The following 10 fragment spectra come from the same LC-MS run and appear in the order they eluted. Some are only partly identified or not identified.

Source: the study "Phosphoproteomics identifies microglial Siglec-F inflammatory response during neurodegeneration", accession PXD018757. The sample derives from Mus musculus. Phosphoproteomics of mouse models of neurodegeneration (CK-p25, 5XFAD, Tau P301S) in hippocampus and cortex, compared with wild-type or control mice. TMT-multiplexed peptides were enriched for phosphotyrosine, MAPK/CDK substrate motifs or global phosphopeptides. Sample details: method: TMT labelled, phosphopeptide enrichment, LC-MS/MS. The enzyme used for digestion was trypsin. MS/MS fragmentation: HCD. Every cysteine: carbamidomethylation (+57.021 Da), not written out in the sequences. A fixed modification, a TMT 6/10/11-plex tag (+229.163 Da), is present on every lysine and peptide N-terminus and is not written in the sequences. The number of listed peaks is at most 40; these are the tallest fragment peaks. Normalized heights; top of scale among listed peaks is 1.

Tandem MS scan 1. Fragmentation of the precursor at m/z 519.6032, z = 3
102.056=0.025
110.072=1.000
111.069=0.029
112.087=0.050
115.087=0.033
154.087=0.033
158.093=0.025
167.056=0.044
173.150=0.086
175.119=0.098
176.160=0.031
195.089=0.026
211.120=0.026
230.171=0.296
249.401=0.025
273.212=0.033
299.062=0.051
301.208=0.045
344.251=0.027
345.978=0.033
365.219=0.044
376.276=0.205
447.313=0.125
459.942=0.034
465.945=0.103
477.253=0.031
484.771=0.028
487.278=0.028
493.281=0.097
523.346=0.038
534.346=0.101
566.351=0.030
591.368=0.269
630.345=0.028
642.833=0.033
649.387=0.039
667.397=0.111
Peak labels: y1 = 376.276, y2 = 447.313, y3 = 534.346, y4 = 591.368, b1 = 301.208, b4-H3PO4 = 630.345, a1 = 273.212, int. HG = 195.089, imm. H = 110.072, intact tag = 230.171
ID: ALS(+79.97)M(+15.99)THGSAK (low); or ALSM(+15.99)T(+79.97)HGSAK (very low)

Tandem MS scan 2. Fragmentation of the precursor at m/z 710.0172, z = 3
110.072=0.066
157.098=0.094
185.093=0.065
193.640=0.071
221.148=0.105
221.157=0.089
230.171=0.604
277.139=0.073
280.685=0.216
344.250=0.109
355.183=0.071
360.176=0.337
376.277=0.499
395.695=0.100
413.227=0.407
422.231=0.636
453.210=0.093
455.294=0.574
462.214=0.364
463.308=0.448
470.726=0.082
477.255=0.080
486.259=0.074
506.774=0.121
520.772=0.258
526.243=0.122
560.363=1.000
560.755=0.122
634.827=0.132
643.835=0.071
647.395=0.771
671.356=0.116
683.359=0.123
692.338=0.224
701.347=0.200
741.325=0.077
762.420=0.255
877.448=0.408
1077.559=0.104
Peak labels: y1 = 376.277, y2 = 463.308, y3 = 560.363, y3++ = 280.685, y4 = 647.395, y5 = 762.420, y6 = 877.448, y8 = 1077.559, b1++ = 193.640, b2++ = 277.139, b6++ = 462.214, b7++ = 526.243, b11++ = 741.325, b2-H3PO4 = 455.294, b4-H2O++ = 360.176, b5-H2O++ = 395.695, b6-H3PO4++ = 413.227, b6-H2O++ = 453.210, b7-H3PO4++ = 477.255, b8-H3PO4++ = 520.772, b8-H2O++ = 560.755, b10-H3PO4++ = 634.827, b11-H3PO4++ = 692.338, int. PS-CO = 157.098, int. PS = 185.093, intact tag = 230.171
ID: RS(+79.97)PSADQSLDDSPSK (high)
Elemental formula: C79[13C]8H145N22[15N]2O35P
Precursor error: +2.2 ppm
Matched intensity: 80%

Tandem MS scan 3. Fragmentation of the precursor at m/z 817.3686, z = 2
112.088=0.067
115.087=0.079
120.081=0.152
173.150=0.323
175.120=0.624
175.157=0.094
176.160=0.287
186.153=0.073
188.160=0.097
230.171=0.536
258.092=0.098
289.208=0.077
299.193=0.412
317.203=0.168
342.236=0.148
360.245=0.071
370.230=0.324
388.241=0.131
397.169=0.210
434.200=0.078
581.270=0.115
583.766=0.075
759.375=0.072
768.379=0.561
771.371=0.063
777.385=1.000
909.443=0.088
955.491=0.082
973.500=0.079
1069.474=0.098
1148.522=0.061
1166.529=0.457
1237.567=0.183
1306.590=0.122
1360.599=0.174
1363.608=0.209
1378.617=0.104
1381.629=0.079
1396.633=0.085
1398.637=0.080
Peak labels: y1 = 175.120, y4 = 434.200, y5 = 581.270, y9 = 909.443, y10 = 1069.474, y11 = 1166.529, y11++ = 583.766, y12 = 1237.567, b1 = 397.169, y11-H2O = 1148.522, b2-H3PO4 = 370.230, b6-H3PO4 = 771.371, b8-H3PO4 = 955.491, precursor-H3PO4++ = 768.379, int. PC = 258.092, imm. R-NH3 = 112.088, imm. F = 120.081, intact tag = 230.171
ID: S(+79.97)APCGSLAFSGDR (very high)
Elemental formula: C62[13C]4H106N18[15N]O25PS
Precursor error: +3.4 ppm
Matched intensity: 49%

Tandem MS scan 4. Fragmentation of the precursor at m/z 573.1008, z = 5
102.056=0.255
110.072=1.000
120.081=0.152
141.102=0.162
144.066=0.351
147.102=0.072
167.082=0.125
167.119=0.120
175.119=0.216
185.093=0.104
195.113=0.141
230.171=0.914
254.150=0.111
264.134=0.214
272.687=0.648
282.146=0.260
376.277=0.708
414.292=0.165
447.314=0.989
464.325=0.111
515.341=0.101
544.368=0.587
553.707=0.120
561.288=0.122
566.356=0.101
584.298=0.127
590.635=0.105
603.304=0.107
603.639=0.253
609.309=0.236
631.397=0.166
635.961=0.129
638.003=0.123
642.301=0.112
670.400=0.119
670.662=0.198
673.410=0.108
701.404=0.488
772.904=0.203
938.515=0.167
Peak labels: y1 = 376.277, y2 = 447.314, y3 = 544.368, y3++ = 272.687, y4 = 631.397, b2 = 414.292, b3 = 515.341, b5 = 701.404, b8-H3PO4 = 938.515, b14-H3PO4++ = 772.904, a5 = 673.410, int. PS-H2O = 167.082, int. PP-CO = 167.119, int. PS = 185.093, int. PP = 195.113, int. PPS-H2O = 264.134, int. PPS = 282.146, imm. E = 102.056, imm. H = 110.072, intact tag = 230.171
ID: LATGEPAS(+79.97)PHDSLGHSGLPPSPAK (high); or LATGEPASPHDS(+79.97)LGHSGLPPSPAK (very low)
Elemental formula: C117[13C]8H200N31[15N]2O41P
Precursor error: +5.2 ppm
Matched intensity: 71%

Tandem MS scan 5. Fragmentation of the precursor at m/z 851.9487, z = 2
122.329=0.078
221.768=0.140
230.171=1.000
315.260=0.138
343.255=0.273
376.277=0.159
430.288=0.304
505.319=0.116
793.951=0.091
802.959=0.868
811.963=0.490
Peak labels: y1 = 376.277, y2 = 505.319, b1 = 343.255, b2 = 430.288, a1 = 315.260, precursor-H3PO4++ = 802.959, intact tag = 230.171
ID: LSLS(+79.97)TNCIEK (low); or LSLST(+79.97)NCIEK (very low)

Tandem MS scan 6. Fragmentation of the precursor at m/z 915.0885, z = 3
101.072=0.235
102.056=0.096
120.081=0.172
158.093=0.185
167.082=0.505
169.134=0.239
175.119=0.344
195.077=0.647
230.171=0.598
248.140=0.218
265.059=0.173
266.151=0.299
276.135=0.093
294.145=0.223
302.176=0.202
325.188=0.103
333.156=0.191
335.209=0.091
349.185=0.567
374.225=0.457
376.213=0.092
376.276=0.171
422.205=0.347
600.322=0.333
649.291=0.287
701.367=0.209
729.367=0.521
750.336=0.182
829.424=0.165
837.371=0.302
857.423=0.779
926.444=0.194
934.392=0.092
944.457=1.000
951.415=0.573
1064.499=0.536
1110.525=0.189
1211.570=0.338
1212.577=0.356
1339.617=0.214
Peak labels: y1 = 175.119, y3 = 349.185, y7 = 649.291, y8 = 750.336, y9 = 837.371, y10 = 951.415, y11 = 1064.499, y12 = 1211.570, y13 = 1339.617, b2 = 374.225, b4 = 600.322, b5 = 729.367, b6 = 857.423, b7 = 944.457, y1-NH3 = 158.093, y10-NH3 = 934.392, b7-H2O = 926.444, b9-H3PO4 = 1110.525, a5 = 701.367, a6 = 829.424, int. QF-CO = 248.140, int. PS(+79.97) = 265.059, int. QF = 276.135, int. PVQ = 325.188, imm. Q = 101.072, imm. E = 102.056, imm. F = 120.081, intact tag = 230.171, y12 M+1 = 1212.577
ID: GSPEEQSPS(+79.97)PVQFINSTGAGDSSR (high)
Elemental formula: C108[13C]4H177N31[15N]O46P
Precursor error: +3.6 ppm
Matched intensity: 76%

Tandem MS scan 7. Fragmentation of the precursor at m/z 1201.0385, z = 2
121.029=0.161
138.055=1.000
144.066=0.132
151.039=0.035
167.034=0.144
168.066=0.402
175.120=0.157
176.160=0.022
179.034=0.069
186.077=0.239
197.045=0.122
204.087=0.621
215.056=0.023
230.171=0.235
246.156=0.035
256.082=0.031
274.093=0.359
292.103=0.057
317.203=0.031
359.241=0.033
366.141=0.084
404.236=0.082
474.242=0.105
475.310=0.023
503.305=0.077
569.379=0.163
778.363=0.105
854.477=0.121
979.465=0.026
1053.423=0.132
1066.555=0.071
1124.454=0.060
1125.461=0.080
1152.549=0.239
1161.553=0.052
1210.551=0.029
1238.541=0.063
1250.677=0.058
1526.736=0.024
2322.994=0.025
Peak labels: y1 = 175.120, y2 = 246.156, y3 = 359.241, y5 = 569.379, b1 = 317.203, b2 = 404.236, b3 = 503.305, b5 = 778.363, b7 = 1053.423, b8 = 1124.454, y8-H3PO4 = 854.477, y10-H3PO4 = 1066.555, y12-H3PO4 = 1250.677, a3 = 475.310, intact tag = 230.171, b8 M+1 = 1125.461
ID: SSVCDCDALPDSES(+79.97)PLLAR (moderate); or SSVCDCDALPDS(+79.97)ESPLLAR (very low)

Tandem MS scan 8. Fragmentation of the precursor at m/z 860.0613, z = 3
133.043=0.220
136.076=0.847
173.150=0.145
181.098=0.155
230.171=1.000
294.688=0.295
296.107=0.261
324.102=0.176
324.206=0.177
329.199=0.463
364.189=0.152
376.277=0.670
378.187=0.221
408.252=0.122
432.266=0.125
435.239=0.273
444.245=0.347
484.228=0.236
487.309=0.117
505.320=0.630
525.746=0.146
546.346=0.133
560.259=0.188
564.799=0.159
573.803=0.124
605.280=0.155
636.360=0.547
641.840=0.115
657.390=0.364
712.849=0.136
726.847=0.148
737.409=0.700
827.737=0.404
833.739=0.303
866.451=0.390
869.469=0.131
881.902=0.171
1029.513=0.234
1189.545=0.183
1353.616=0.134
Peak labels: y1 = 376.277, y2 = 505.320, y3 = 636.360, y4 = 737.409, y5 = 866.451, y6 = 1029.513, y7 = 1189.545, b2 = 432.266, b3++ = 294.688, b4++ = 378.187, b6++ = 484.228, y2-H2O = 487.309, b4-H3PO4 = 657.390, b4-H3PO4++ = 329.199, b6-H3PO4 = 869.469, b6-H3PO4++ = 435.239, b7-H2O++ = 525.746, b9-H3PO4++ = 564.799, int. YC-CO = 296.107, int. YC = 324.102, imm. C(cam) = 133.043, imm. Y = 136.076, intact tag = 230.171
ID: TTRS(+79.97)PDTSAYCYETMEK (very high)
Elemental formula: C100[13C]8H171N24[15N]2O40PS2
Precursor error: +3.4 ppm
Matched intensity: 73%

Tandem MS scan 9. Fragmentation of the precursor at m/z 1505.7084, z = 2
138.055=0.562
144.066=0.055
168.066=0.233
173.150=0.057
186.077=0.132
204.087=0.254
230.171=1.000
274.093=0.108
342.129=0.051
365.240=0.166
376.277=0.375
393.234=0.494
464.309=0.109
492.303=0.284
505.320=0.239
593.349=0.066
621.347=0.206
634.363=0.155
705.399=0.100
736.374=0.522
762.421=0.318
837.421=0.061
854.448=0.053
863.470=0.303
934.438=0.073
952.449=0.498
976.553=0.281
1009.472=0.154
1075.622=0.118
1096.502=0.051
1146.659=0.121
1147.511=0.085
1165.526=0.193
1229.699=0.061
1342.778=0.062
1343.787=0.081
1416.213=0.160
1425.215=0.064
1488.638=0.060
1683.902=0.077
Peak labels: y1 = 376.277, y2 = 505.320, y3 = 634.363, y4 = 705.399, y5 = 762.421, y6 = 863.470, y7 = 976.553, y8 = 1075.622, y9 = 1146.659, b1 = 393.234, b2 = 492.303, b3 = 621.347, b4 = 736.374, b5 = 837.421, b6 = 952.449, b7 = 1009.472, b8 = 1096.502, y10-CH4SO = 1229.699, y11-CH4SO = 1342.778, y14-CH4SO = 1683.902, b6-H2O = 934.438, b9-H3PO4 = 1165.526, a1 = 365.240, a2 = 464.309, a3 = 593.349, int. PED = 342.129, intact tag = 230.171, y11-CH4SO M+1 = 1343.787
ID: YVEDTDGSS(+79.97)PEDLM(+15.99)AVLTGAEEK (very high)
Elemental formula: C119[13C]8H203N26[15N]2O51PS
Precursor error: +6.7 ppm
Matched intensity: 77%

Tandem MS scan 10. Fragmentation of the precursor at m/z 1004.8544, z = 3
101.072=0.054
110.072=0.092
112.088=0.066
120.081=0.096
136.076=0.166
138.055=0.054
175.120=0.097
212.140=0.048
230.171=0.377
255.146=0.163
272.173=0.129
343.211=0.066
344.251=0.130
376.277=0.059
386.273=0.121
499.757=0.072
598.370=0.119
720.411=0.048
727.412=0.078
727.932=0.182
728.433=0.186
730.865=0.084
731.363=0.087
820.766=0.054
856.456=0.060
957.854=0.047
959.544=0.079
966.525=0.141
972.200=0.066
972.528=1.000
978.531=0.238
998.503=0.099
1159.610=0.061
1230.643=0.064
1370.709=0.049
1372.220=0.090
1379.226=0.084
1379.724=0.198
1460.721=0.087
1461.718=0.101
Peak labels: y1 = 175.120, y2 = 272.173, y3 = 343.211, y6 = 598.370, y7 = 727.412, y8 = 856.456, y11++ = 727.932, b1 = 386.273, y2-NH3 = 255.146, b4-H3PO4 = 720.411, b6-H3PO4 = 998.503, b6-H3PO4++ = 499.757, b10-H3PO4 = 1460.721, b10-H3PO4++ = 730.865, precursor-H3PO4+++ = 972.200, imm. Q = 101.072, imm. H = 110.072, imm. R-NH3 = 112.088, imm. F = 120.081, imm. Y = 136.076, intact tag = 230.171, y11++ M+1 = 728.433, b10-H3PO4++ M+1 = 731.363, b10-H3PO4 M+1 = 1461.718
ID: RQHS(+79.97)YDTFVDLQKEEAALAPR (very high)
Elemental formula: C124[13C]8H209N34[15N]2O42P
Precursor error: +4.7 ppm
Matched intensity: 53%